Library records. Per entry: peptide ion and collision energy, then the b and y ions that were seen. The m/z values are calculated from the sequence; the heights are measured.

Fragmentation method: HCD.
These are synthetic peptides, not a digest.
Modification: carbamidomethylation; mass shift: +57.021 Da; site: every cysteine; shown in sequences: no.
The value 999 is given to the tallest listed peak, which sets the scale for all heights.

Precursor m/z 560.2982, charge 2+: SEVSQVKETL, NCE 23
132.102	210	y1
217.082	999	b2
233.150	200	y2
316.150	380	b3
362.192	50	y3
402.727	20	y7(2+)
403.182	110	b4
444.227	40	b8(2+)
452.261	270	y8(2+)
490.287	290	y4
494.751	270	b9(2+)
516.782	20	y9(2+)
531.241	80	b5
589.356	270	y5
630.309	150	b6
717.414	160	y6
758.404	40	b7
804.446	989	y7
887.447	290	b8
903.515	639	y8
988.495	300	b9

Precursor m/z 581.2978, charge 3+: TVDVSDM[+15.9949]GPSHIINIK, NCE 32
147.113	739	y1
201.123	929	b2
244.166	200	y4(2+)
260.197	230	y2
316.150	490	b3
374.240	380	y3
415.219	20	b4
461.279	70	y8(2+)
487.324	260	y4
489.790	110	y9(2+)
563.308	440	y10(2+)
600.408	110	y5
620.821	260	y11(2+)
664.337	929	y12(2+)
713.872	260	y13(2+)
737.467	90	y6
771.385	999	y14(2+)
820.919	30	y15(2+)
824.499	30	y7
921.552	210	y8
978.573	280	y9
1125.609	60	y10
1240.635	40	y11
1327.667	60	y12

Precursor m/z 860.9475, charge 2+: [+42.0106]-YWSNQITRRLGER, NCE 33
175.119	889	y1
304.162	20	y2
361.183	90	y3
392.160	140	b2
393.738	20	y6(2+)
474.267	160	y4
479.193	40	b3
500.804	20	y8(2+)
564.833	40	y9(2+)
593.235	30	b4
624.318	40	b9(2+)
630.368	60	y5
680.860	30	b10(2+)
709.370	70	b11(2+)
721.294	50	b5
758.411	30	y12(2+)
773.892	999	b12(2+)
1091.527	60	b8
1417.734	60	b11
1546.776	160	b12

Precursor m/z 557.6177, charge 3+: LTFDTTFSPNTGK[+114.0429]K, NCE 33
147.113	260	y1
215.139	300	b2
379.711	599	y6(2+)
389.251	100	y2
423.227	100	y7(2+)
446.272	220	y3
547.320	390	y4
661.363	370	y5
758.416	999	y6
845.448	480	y7
992.516	210	y8
1093.564	90	y9
1194.611	50	y10
1309.638	40	y11

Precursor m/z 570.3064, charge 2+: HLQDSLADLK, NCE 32
147.113	549	y1
251.150	999	b2
260.197	989	y2
291.138	10	b5(2+)
347.680	10	b6(2+)
375.224	140	y3
379.209	80	b3
383.198	30	b7(2+)
440.712	10	b8(2+)
446.261	120	y4
494.236	170	b4
497.254	20	b9(2+)
559.345	40	y5
581.268	160	b5
646.377	170	y6
694.352	160	b6
761.404	190	y7
765.389	140	b7
880.416	959	b8
889.463	539	y8
993.500	120	b9
1002.547	420	y9

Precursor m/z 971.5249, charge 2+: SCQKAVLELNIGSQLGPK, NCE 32
147.113	390	y1
244.166	480	y2
248.070	759	b2
301.187	679	y3
376.129	579	b3
414.271	390	y4
504.223	210	b4
542.330	130	y5
575.261	999	b5
629.362	230	y6
674.329	679	b6
686.383	779	y7
787.413	390	b7
799.467	360	y8
913.510	410	y9
916.456	120	b8
1026.594	470	y10
1155.637	569	y11
1268.721	729	y12
1367.789	350	y13
1438.826	320	y14

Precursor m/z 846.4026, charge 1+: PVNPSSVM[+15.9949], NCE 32
166.053	240	y1
197.128	160	b2
265.122	120	y2
311.171	589	b3
352.154	90	y3
408.224	70	b4
439.186	80	y4
495.256	120	b5
536.238	999	y5
582.288	130	b6
650.281	150	y6
681.357	100	b7

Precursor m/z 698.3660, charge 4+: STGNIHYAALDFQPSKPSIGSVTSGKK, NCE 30
147.113	20	y1
189.087	90	b2
332.229	10	y3
382.219	20	y8(2+)
419.261	30	y4
458.265	80	y14(3+)
514.762	20	b10(2+)
520.309	100	y5
530.803	50	y11(2+)
572.275	120	b11(2+)
588.316	10	y17(3+)
594.851	80	y12(2+)
610.294	30	b6
619.377	30	y6
638.367	40	y13(2+)
645.809	40	b12(2+)
686.893	999	y14(2+)
706.409	40	y7
709.839	20	b13(2+)
750.923	20	y15(2+)
763.431	120	y8
773.358	50	b7
824.457	60	y16(2+)
844.395	60	b8
868.126	120	y25(3+)
881.970	100	y17(2+)
915.432	160	b9
938.512	20	y18(2+)
963.547	20	y10
974.031	20	y19(2+)
1009.549	20	y20(2+)
1028.516	90	b10
1060.600	260	y11
1091.081	20	y21(2+)
1143.543	210	b11
1290.611	50	b12
1372.779	20	y14
1418.670	30	b13